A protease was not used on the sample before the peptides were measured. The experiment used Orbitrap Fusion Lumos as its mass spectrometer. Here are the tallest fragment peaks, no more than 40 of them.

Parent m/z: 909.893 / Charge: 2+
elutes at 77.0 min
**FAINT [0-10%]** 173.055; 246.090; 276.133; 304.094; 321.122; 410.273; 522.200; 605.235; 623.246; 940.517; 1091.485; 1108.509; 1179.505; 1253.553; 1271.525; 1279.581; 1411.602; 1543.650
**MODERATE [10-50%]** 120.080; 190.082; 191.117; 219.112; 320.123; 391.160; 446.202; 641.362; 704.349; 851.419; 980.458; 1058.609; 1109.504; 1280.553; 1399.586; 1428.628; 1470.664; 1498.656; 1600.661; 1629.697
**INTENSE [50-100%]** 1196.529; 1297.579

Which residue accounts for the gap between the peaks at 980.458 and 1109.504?
Subtraction gives 129.046, which matches the residue mass of glutamate (E) (129.043).

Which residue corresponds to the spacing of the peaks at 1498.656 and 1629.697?
Gap: 131.041 | Match: methionine (M) | Residue mass: 131.040

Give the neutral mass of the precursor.
The m/z less the proton mass (1.00728), all multiplied by 2, is 1817.771 Da.

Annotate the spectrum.
y10: 1196.529
y11: 1297.579
b13: 1498.656
b12: 1399.586
y9: 1109.504
a2: 191.117
y8: 980.458
y7: 851.419
a13: 1470.664
y11-NH3: 1280.553
b4: 391.160
y12: 1428.628
y14: 1600.661
imm(F): 120.080
y6: 704.349
FGD internal: 320.123
b2: 219.112
y2: 190.082
b14: 1629.697
y12-NH3: 1411.602
b11: 1271.525
y3: 321.122
y10-NH3: 1179.505
y3-NH3: 304.094
b5: 522.200
b6: 623.246
b3: 276.133
y11-H2O: 1279.581
y13: 1543.650
y2-NH3: 173.055
b6-H2O: 605.235
y9-H2O: 1091.485
MN internal: 246.090

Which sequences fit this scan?
* AFGDMTSEEFRQVMNG, probability 99%